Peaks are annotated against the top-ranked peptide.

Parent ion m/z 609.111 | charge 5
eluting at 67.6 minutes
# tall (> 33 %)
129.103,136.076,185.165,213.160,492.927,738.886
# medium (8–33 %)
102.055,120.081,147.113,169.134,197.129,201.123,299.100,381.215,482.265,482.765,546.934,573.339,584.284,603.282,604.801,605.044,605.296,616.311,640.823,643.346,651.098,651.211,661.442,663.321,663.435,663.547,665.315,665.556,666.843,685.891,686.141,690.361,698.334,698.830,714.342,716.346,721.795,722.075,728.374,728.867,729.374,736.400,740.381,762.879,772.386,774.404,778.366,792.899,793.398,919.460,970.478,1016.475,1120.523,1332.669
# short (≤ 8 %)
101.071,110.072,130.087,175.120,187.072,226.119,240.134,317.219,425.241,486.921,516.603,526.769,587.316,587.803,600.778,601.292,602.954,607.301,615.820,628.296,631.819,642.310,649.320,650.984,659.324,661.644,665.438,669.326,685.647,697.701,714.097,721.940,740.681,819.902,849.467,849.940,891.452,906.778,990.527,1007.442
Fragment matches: 147.11 -> y1 +K, 317.22 -> y3 +AV, 526.77 -> y9^2, 584.28 -> y10^2 +D, 640.82 -> y11^2 +L, 690.36 -> y12^2 +V, 738.89 -> y13^2 +P, 492.93 -> y13^3, 774.40 -> y14^2 +A, 516.60 -> y14^3, 213.16 -> b2 +VI, 990.53 -> b9, 129.10 -> y1-H2O, 130.09 -> y1-NH3, 631.82 -> y11-H2O^2, 185.17 -> a2, 425.24 -> int. PVLD, 101.07 -> immonium Q, 110.07 -> immonium H, 136.08 -> immonium Y
Proposed peptide: VIIMNHPGQIGNGYAPVLDC[+57.0215]HTSHIAVK 90%
Modifications: carbamidomethylation on C20
Monoisotopic mass: 3040.5375 Da
Share of listed intensity explained: 38%
Order not shown by the fragments: V1-I2, I3-Q9, I10-Y14, C20-I25, A26-V27

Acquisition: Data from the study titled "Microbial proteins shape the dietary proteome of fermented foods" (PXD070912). Sample conditions: material: tempeh; extract: SDS lysate, S-Trap tryptic peptides. Proteins were subjected to digestion with trypsin. The instrument was Orbitrap Exploris 480, and the fragmentation method was HCD.